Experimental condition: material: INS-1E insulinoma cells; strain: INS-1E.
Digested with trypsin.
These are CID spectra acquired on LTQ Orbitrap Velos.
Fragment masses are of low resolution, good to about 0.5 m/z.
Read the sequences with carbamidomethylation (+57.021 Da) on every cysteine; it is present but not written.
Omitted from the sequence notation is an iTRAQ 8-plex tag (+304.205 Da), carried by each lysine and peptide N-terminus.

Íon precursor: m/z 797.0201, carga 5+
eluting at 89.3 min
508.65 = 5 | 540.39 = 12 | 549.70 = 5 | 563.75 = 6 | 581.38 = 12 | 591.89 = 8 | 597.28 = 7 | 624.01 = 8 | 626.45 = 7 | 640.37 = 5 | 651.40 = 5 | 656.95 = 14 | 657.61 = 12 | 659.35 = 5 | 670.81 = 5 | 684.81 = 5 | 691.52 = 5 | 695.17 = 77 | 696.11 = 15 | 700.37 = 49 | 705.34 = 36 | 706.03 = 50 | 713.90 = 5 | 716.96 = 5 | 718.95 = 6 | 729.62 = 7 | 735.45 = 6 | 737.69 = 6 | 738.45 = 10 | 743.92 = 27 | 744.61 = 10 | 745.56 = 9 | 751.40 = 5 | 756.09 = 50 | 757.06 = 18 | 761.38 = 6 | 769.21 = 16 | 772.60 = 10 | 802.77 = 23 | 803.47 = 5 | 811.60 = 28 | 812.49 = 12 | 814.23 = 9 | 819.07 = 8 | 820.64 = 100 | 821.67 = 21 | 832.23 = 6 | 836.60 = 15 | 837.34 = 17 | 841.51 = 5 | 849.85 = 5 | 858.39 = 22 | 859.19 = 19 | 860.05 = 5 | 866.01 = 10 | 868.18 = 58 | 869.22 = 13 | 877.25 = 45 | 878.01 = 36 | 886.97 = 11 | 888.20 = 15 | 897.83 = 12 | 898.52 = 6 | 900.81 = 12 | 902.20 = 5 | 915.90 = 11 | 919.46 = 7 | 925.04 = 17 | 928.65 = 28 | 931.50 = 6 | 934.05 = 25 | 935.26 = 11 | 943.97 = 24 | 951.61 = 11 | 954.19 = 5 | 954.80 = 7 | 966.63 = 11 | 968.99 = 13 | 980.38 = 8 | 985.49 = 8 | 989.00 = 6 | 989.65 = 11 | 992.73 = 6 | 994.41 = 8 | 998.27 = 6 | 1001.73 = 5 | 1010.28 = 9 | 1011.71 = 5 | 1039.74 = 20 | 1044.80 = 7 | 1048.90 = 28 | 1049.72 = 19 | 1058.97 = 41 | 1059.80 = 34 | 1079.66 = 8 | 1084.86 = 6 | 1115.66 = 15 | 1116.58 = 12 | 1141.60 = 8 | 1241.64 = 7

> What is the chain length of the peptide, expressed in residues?
32 residues long.

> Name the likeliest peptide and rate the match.
LIVDVIRFQPGETLTEILETPATNEQEAEHQR
Assignment confidence: secure
Other candidates: nothing close

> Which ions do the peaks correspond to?
820.64 = y14^2; 695.17 = b9^2; 756.09 = y13^2; 877.25 = y15^2; 1058.97 = b16^2; 705.34 = y12^2; 1048.90 = y18^2; 769.21 = y6; 836.60 = b12^2; 656.95 = y11^2; 886.97 = b13^2; 1241.64 = y10; 640.37 = y5